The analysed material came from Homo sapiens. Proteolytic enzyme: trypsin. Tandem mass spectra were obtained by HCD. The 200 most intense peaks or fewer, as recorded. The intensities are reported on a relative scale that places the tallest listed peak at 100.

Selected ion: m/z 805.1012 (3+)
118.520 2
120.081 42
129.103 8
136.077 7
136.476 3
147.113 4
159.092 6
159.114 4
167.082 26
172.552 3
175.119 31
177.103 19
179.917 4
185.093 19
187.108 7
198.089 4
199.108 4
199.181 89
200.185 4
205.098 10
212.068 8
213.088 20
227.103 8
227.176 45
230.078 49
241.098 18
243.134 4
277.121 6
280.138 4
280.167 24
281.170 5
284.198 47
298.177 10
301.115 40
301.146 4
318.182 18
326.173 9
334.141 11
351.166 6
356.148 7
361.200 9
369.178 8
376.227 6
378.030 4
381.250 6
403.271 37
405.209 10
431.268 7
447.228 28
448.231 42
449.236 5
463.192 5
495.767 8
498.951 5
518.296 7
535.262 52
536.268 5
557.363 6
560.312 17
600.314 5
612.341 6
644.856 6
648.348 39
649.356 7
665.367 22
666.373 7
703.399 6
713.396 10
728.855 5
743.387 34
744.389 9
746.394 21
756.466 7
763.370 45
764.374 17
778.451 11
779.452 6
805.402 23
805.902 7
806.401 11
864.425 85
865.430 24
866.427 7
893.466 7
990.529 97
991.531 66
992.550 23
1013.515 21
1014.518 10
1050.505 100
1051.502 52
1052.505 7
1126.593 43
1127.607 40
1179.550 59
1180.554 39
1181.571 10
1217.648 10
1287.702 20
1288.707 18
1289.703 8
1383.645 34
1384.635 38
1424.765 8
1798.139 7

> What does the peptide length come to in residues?
22 residues.

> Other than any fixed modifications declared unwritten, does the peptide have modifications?
The answer is no.

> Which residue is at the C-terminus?
That is lysine (K).

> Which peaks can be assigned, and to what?
- y1, 147.113
- y3, 318.182
- y4, 405.209
- y5, 518.296
- y6, 665.367
- y7, 778.451
- y8, 893.466
- y9, 990.529
- y9++, 495.767
- y12, 1287.702
- b2, 230.078
- b3, 301.115
- b9, 1013.515
- b10, 1126.593
- y1-H2O, 129.103
- y6-NH3, 648.348
- b2-H2O, 212.068
- IPS-H2O internal, 280.167
- IPS internal, 298.177
- IPD internal, 326.173
- imm. F, 120.081
- IPS-H2O internal M+1, 281.170
- y6-NH3 M+1, 649.356
- y6 M+1, 666.373
- y7 M+1, 779.452
- y9 M+1, 991.531
- b9 M+1, 1014.518
- y12 M+1, 1288.707
- y12 M+2, 1289.703

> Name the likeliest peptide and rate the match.
DNALTTIHFIPSIPDIFLSGNK
Assignment confidence: 0.99